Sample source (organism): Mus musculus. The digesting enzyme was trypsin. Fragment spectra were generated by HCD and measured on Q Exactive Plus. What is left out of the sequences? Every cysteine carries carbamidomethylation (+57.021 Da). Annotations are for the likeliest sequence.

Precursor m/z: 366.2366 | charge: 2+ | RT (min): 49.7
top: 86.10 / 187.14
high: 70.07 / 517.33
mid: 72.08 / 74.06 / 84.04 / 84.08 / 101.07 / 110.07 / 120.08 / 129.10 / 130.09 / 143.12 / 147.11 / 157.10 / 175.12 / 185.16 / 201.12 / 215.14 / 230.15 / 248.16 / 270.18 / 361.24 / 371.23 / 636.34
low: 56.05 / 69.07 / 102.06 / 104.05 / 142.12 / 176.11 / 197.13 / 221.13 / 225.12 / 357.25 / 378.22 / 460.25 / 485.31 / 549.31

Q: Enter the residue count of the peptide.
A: 7 amino acid residues.

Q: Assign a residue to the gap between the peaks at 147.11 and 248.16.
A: The match is threonine (T): gap 101.05, residue mass 101.05.

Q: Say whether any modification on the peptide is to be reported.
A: None to report.

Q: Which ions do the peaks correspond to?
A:
* 147.11 = y1
* 248.16 = y2
* 361.24 = y3
* 517.33 = y5
* 215.14 = b2
* 371.23 = b4
* 129.10 = y1-H2O
* 130.09 = y1-NH3
* 230.15 = y2-H2O
* 197.13 = b2-H2O
* 74.06 = a1
* 187.14 = a2
* 157.10 = int(GV)
* 270.18 = int(IGV)
* 72.08 = imm(V)
* 84.08 = imm(K-NH3)
* 86.10 = imm(L/I)

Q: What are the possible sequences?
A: TIGVITK
Confidence: 90%
Next best: n/a

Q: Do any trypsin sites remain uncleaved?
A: There are none.